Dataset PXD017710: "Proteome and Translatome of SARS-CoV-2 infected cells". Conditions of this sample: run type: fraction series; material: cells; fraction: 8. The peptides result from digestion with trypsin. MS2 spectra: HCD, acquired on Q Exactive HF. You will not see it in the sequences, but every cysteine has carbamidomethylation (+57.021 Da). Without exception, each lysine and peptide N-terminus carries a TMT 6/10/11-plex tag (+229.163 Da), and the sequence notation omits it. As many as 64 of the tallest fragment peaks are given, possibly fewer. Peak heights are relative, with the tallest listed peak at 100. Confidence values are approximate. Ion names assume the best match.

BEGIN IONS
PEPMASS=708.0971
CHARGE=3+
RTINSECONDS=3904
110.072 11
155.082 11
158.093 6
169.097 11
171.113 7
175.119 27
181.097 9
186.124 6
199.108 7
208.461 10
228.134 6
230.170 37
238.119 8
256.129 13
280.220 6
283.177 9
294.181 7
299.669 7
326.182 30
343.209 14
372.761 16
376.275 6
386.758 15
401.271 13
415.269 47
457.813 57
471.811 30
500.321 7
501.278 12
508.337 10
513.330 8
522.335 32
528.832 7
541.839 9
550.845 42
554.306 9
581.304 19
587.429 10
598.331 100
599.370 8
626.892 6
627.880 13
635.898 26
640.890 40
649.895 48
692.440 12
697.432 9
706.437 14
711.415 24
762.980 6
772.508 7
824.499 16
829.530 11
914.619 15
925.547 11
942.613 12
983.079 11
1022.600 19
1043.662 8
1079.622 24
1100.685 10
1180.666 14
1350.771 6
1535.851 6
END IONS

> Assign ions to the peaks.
{"175.119": "y1 +R", "343.209": "y3 +PA", "501.278": "y5 +GT", "598.331": "y6 +P", "299.669": "y6(2+)", "711.415": "y7 +L", "824.499": "y8 +L", "925.547": "y9 +T", "1022.600": "y10 +P", "1079.622": "y11 +G", "1180.666": "y12 +T", "1350.771": "y14 +GL", "1535.851": "y16 +GQ", "587.429": "b1 +K", "772.508": "b3 +GQ", "386.758": "b3(2+)", "829.530": "b4 +G", "415.269": "b4(2+)", "942.613": "b5 +L", "471.811": "b5(2+)", "1043.662": "b6 +T", "522.335": "b6(2+)", "1100.685": "b7 +G", "550.845": "b7(2+)", "599.370": "b8(2+) +P", "649.895": "b9(2+) +T", "706.437": "b10(2+) +L", "762.980": "b11(2+) +L", "158.093": "y1-NH3", "326.182": "y3-NH3", "581.304": "y6-NH3", "513.330": "b6-H2O(2+)", "541.839": "b7-H2O(2+)", "640.890": "b9-H2O(2+)", "697.432": "b10-H2O(2+)", "914.619": "a5", "155.082": "internal-GP", "169.097": "internal-PA", "171.113": "internal-GL", "181.097": "internal-PT-H2O", "199.108": "internal-PT", "238.119": "internal-TGP-H2O", "256.129": "internal-TGP", "230.170": "cleaved tag"}

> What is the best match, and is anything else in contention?
KGQGLTGPTLLPGTPAR (0.99)

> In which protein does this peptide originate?
Peroxisomal bifunctional enzyme (EHHADH, Q08426), residues 535 to 551.

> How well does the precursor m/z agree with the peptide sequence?
A theoretical m/z of 708.0965 puts the error at +0.9 ppm.

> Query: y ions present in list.
y1, y3, y5, y6, y7, y8, y9, y10, y11, y12, y14 and y16.